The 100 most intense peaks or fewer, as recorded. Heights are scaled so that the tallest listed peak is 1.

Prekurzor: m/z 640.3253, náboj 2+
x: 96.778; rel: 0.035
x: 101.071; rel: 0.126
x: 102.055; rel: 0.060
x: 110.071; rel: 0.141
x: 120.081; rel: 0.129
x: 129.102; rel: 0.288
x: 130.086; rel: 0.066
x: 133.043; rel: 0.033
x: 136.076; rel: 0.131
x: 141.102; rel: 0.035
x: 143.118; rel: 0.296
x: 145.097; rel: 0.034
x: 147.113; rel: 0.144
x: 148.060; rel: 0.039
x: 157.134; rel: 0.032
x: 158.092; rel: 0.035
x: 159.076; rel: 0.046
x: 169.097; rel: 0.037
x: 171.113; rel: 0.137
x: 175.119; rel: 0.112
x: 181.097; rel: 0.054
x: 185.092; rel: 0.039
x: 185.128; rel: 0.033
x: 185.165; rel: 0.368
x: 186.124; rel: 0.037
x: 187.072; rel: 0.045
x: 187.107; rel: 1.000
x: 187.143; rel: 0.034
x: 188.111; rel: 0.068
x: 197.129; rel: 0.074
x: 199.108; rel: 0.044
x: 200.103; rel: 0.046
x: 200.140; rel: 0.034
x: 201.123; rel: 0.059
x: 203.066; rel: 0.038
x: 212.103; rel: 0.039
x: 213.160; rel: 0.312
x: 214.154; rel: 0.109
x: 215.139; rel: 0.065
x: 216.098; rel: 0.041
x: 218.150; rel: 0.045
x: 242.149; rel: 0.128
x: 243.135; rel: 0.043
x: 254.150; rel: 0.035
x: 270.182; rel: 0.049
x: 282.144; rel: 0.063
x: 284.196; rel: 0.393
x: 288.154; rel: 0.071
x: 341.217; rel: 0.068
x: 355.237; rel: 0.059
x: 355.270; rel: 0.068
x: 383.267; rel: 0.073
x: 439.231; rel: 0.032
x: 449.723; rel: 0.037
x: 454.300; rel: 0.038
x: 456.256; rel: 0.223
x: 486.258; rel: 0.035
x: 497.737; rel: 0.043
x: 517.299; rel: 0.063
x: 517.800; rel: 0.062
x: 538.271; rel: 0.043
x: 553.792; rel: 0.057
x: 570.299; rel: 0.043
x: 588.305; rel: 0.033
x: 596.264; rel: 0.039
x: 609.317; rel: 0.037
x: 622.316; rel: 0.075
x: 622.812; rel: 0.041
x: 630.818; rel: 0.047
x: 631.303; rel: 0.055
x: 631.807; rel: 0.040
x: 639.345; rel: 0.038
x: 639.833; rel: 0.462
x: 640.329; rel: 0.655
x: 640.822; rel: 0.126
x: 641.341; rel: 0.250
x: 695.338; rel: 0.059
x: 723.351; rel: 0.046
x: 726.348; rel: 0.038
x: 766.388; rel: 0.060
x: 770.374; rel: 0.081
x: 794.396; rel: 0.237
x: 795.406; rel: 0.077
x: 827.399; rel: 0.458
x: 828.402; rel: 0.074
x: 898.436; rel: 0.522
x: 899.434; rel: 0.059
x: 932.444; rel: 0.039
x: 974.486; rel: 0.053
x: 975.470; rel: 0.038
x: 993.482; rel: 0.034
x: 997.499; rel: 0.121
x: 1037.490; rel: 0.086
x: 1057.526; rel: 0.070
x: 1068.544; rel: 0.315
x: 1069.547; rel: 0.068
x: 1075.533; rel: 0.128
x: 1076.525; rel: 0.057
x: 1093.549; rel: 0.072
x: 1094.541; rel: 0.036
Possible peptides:
#1 VVLHC[+57.0215]NAPTTPA 0.65
Neutral mass: 1278.636 Da
Fragment ions:
ion	m/z
y2+	187.107
prec++	640.329
b7+	794.396
imm. H	110.071
b10-H2O+	1075.533
b7+ 13C	795.406
b10+	1093.549
y3+	288.154
y2+ 13C	188.111
b9-H2O+	974.486
b6+	723.351
b10-H2O++	538.271
b9-NH3+	975.470
b5+	609.317
y2-H2O+	169.097
y5+	486.258
imm. C(cam)	133.043

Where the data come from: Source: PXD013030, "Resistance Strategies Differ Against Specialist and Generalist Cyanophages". Sample details: organism: Synechococcus; treatment: cyanophage infection. The peptides come from proteins digested with trypsin. Instrument: Q Exactive (fragmentation by HCD).